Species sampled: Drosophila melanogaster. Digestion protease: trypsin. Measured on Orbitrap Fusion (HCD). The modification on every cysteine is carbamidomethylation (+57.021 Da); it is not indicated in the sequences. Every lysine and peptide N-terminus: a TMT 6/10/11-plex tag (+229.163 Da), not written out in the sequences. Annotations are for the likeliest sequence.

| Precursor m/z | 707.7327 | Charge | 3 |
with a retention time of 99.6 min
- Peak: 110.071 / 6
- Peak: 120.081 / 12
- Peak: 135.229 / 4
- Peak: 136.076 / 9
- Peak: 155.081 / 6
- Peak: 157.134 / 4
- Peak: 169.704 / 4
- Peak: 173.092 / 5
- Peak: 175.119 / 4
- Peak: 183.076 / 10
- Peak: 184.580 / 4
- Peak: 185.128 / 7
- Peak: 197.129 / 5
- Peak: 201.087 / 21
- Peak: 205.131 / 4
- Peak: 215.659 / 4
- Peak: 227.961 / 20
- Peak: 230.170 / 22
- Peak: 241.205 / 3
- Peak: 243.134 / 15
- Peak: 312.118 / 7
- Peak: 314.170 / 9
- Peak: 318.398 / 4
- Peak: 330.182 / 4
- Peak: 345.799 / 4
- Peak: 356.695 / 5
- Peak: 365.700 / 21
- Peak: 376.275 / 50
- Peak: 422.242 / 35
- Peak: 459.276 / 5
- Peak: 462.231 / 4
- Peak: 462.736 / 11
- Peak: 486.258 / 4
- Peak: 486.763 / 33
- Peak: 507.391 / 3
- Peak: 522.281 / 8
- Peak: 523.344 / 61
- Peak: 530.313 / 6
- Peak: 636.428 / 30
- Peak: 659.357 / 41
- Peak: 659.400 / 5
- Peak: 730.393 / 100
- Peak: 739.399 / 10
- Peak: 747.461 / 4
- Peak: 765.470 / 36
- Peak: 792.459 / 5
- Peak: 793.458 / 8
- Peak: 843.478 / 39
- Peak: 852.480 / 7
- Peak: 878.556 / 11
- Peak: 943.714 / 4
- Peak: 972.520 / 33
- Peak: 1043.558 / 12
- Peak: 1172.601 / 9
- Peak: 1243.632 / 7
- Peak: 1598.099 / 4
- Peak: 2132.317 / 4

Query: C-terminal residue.
Lysine [K].

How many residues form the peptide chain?
Residue count: 15.

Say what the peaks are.
376.28 y1; 523.34 y2; 636.43 y3; 765.47 y4; 878.56 y5; 459.28 b2; 530.31 b3; 659.36 b4; 730.39 b5; 843.48 b6; 972.52 b7; 1043.56 b8; 1172.60 b9; 1243.63 b10; 747.46 y4-H2O; 155.08 internal-TA-H2O; 157.13 internal-AL-CO; 173.09 internal-TA; 183.08 internal-AE-H2O; 185.13 internal-AL; 201.09 internal-AE; 243.13 internal-LE; 314.17 internal-EAL; 120.08 immonium F; 230.17 whole tag

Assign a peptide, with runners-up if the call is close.
QTAEALEAEAIEIFK (near certain)

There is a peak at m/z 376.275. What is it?
At m/z 376.275: y1, corresponding to the last residue (K), charge 1+.

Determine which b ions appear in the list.
b2, b3, b4, b5, b6, b7, b8, b9 and b10.

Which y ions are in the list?
y1, y2, y3, y4 and y5.